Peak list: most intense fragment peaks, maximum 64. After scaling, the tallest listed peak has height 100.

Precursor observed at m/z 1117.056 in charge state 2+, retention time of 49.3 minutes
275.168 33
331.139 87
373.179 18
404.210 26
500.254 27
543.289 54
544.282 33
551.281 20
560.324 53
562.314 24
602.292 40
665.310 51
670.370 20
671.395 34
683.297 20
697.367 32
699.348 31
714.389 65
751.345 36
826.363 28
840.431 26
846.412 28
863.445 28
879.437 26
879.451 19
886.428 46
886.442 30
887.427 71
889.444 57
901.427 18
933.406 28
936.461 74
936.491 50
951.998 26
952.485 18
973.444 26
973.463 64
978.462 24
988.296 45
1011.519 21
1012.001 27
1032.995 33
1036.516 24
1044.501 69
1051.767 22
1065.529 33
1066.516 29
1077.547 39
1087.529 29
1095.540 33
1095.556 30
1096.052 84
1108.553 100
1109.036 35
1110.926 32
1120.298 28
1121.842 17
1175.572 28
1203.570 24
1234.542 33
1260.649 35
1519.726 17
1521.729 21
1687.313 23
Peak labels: 1108.553 is precursor-NH3++ | 331.139 is b3 | 714.389 is b6 | 973.463 is b9 | 543.289 is b5 | 665.310 is y5 | 936.491 is y8 | 1260.649 is y11 | 275.168 is y2 | 697.367 is b6-NH3 | 886.442 is b8 | 404.210 is y3 | 951.998 is y17++ | 551.281 is y4 | 879.451 is y7 | 1519.726 is y14
Peptide candidates:
#1 AVC[Carbamidomethyl]VLK[Carbamyl]GDSPVQGTINFEQK (0.90)
Mods: carbamidomethylation on C3 and carbamylation on K6; Chemical formula: C96H157N27O32S; Calculated mass: 2232.1209 Da; Explained intensity: 31%; Bond coverage: 11 of 19; Residues whose order the peaks leave open: A1-C3, V4-L5, G7-D8, P10-Q12, T14-I15, Q19-K20

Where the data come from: Experimental condition: organism: Macaca fascicularis; material: sperm. Enzyme used for proteolysis: trypsin. For these measurements the instrument was timsTOF Pro.